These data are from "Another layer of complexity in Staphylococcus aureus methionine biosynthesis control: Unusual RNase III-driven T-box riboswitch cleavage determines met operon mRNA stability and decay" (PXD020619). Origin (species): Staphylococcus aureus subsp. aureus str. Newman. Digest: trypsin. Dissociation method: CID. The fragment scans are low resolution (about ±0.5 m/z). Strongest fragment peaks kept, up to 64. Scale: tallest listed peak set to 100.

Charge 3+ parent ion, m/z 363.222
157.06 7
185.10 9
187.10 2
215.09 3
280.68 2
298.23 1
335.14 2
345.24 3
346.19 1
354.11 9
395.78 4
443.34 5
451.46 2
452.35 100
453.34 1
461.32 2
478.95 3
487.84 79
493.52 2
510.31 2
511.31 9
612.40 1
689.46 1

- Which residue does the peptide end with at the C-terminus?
  K, lysine.

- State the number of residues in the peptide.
  Residues: 9.

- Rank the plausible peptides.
  IALTEVWKK [high]

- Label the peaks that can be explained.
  {"a2": 157.06, "b2": 185.10, "y4++": 280.68, "y5++": 345.24, "y6++": 395.78, "y7++": 452.35, "y8-H2O++": 478.95, "y8++": 487.84, "b5-H2O": 510.31, "y5": 689.46}

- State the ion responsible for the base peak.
  At m/z 452.35: y7++, corresponding to the last 7 residues (LTEVWKK), charge 2+.

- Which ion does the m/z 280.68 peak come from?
  Peak at m/z 280.68, assigned y4++: the last 4 residues (VWKK), charge 2+.